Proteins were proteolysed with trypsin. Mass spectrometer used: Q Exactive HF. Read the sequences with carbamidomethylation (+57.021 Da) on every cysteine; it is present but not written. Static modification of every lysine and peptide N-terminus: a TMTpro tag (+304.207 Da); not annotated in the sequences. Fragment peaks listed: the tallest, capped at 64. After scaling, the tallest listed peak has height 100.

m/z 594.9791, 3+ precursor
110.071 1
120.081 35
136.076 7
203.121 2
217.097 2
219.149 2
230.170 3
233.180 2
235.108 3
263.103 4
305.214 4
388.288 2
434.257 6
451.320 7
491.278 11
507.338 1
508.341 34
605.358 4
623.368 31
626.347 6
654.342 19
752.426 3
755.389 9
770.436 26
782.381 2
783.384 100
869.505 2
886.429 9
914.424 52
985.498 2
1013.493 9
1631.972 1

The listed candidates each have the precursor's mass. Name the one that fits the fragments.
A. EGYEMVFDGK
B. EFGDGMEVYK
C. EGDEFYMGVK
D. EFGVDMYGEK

Candidate A, EGYEMVFDGK.

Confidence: 99%
Peak annotations: 451.320 = y_1; 508.341 = y_2; 623.368 = y_3; 770.436 = y_4; 869.505 = y_5; 434.257 = b_1; 491.278 = b_2; 654.342 = b_3; 783.384 = b_4; 914.424 = b_5; 1013.493 = b_6; 605.358 = y_3-H2O; 752.426 = y_4-H2O; 626.347 = a_3; 755.389 = a_4; 886.429 = a_5; 985.498 = a_6; 235.108 = FD-CO internal; 263.103 = FD internal; 120.081 = immonium F; 136.076 = immonium Y; 305.214 = tag ion